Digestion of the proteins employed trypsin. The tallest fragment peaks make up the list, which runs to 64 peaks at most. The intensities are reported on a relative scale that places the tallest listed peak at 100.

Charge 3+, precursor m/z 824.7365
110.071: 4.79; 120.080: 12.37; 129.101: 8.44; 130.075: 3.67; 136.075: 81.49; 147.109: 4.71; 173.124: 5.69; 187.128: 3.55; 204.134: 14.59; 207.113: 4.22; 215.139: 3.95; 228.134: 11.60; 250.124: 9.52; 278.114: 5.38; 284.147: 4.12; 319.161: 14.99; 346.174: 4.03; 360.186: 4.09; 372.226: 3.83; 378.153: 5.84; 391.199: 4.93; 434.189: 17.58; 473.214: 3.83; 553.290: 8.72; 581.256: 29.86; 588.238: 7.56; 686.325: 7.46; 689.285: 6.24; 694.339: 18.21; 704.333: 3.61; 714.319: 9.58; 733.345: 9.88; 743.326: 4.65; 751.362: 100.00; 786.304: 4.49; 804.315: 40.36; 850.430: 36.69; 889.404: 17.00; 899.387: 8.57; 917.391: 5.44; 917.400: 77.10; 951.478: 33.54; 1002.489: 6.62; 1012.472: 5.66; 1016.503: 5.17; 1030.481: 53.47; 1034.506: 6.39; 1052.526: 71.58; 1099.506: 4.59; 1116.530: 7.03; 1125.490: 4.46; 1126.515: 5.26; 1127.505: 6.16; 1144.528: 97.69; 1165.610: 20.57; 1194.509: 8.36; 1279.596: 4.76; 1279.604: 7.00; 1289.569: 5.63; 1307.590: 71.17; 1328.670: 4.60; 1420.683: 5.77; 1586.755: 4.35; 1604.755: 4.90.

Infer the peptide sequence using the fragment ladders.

The precursor's neutral mass is 2471.188 Da, given m/z 824.7365 and charge 3+.

y ladder (C-terminus first), start = water + proton (19.018):
y2 204.134: +185.116 = maybe G + K; order not shown
y3 319.161: +115.027 = D
y4 434.189: +115.028 = D
y5 581.256: +147.067 = F
y6 694.339: +113.083 = L/I
y7 751.362: +57.023 = G
y8 850.430: +99.068 = V
y9 951.478: +101.048 = T
y10 1052.526: +101.048 = T
y11 1165.610: +113.084 = L/I
y12 1328.670: +163.060 = Y
Interval from the last y ion to the full peptide (MH+): 1143.52 = a gap of unknown composition

b series | from N-terminus | start H+ (1.007):
b ion 473.214: +472.207 = a gap of unknown composition
b ion 588.238: +115.024 = D
b ion 689.285: +101.047 = T
b ion 804.315: +115.030 = D
b ion 917.400: +113.085 = L/I
b ion 1030.481: +113.081 = L/I
b ion 1144.528: +114.047 = N
b ion 1307.590: +163.062 = Y
b ion 1420.683: +113.093 = L/I

From these steps alone: {472.207}DTDLLNYLTTVGLFDD{185.116}. Leu and Ile weigh the same, so both are written L.

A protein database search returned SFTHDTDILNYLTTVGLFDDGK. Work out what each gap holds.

472.207 Da is SFTH, whose residues add up to 472.207.
185.116 Da is GK, whose residues add up to 185.116.
Whole peptide: calculated 2471.186 Da, measured 2471.188.

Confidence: 0.99
Peak labels: 110.071 H immonium, 120.080 F immonium, 129.101 y1-18, 136.075 Y immonium, 204.134 y2, 207.113 a2, 215.139 internal-LT, 228.134 internal-LN, 278.114 internal-NY, 319.161 y3, 391.199 internal-LNY, 434.189 y4, 473.214 b4, 581.256 y5, 588.238 b5, 689.285 b6, 694.339 y6, 733.345 y7-18, 751.362 y7, 786.304 b7-18, 804.315 b7, 850.430 y8, 889.404 a8, 899.387 b8-18, 917.400 b8, 951.478 y9, 1002.489 a9, 1012.472 b9-18, 1030.481 b9, 1034.506 y10-18, 1052.526 y10, 1116.530 a10, 1126.515 b10-18, 1127.505 b10-17, 1144.528 b10, 1165.610 y11, 1279.596 a11, 1289.569 b11-18, 1307.590 b11, 1328.670 y12, 1420.683 b12, 1604.755 b14-18